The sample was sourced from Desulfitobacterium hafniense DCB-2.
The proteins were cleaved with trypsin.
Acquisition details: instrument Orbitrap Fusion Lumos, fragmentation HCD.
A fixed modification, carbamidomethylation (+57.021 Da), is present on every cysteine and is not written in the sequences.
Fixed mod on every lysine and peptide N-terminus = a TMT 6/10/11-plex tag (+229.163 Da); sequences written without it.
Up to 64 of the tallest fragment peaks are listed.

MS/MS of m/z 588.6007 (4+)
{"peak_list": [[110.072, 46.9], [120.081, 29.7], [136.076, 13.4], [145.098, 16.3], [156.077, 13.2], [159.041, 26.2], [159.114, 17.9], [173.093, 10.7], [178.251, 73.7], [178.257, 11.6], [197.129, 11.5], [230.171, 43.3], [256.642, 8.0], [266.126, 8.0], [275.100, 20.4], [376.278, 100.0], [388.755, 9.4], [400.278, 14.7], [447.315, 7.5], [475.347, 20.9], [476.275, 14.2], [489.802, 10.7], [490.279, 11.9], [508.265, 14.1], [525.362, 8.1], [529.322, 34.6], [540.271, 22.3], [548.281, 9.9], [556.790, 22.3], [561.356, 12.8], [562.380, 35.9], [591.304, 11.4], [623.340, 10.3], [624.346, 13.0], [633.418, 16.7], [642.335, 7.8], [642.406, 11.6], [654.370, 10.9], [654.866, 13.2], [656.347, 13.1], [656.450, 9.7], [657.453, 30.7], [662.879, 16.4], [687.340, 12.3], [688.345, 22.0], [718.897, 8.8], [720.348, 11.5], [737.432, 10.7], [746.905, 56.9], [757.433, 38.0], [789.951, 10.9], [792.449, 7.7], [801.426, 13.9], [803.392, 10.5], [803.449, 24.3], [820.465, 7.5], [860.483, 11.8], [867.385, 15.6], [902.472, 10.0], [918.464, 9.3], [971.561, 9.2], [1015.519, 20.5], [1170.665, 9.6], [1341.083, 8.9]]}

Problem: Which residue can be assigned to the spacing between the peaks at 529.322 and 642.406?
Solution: For a gap of 113.084, the match is leucine or isoleucine (L/I), with residue mass 113.084.

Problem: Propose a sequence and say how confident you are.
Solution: AVEIDLTQAHQGILASVK
Assignment confidence: 99%

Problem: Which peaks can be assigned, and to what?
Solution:
* 110.07 = H immonium
* 230.17 = whole tag
* 376.28 = y1
* 400.28 = b2
* 475.35 = y2
* 529.32 = b3
* 562.38 = y3
* 633.42 = y4
* 642.41 = b4
* 654.37 = b10^2
* 654.87 = b10^2 M+1
* 746.91 = b12^2
* 757.43 = b5
* 803.45 = b13^2
* 971.56 = b7
* 1170.67 = b9